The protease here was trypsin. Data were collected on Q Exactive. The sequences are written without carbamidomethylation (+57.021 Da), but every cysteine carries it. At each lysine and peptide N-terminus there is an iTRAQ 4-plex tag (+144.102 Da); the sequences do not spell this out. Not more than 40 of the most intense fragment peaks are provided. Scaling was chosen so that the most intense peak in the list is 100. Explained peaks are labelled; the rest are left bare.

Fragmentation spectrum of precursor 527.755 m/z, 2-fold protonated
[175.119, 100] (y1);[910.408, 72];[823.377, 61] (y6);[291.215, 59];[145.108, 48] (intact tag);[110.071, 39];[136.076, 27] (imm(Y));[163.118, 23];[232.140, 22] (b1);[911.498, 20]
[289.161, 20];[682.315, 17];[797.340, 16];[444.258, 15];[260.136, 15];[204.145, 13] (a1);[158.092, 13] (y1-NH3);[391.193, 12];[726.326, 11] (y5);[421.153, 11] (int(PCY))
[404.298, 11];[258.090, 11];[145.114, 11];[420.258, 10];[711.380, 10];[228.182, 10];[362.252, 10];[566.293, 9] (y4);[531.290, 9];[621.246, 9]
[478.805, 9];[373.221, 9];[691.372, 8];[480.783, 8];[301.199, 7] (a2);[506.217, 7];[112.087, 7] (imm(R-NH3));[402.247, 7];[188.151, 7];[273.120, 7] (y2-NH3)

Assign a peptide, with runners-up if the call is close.
1) SPCYIDR [probable]

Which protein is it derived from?
Aldehyde dehydrogenase family 3 member A2 (Aldh3a2, P47740), residues 212 to 218; the same sequence is also encoded elsewhere (other genes: 2).

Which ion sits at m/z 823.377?
Ion: y6. m/z: 823.377. Corresponds to the last 6 residues (PCYIDR), charge 1+.

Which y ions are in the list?
y1, y4, y5 and y6.

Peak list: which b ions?
b1.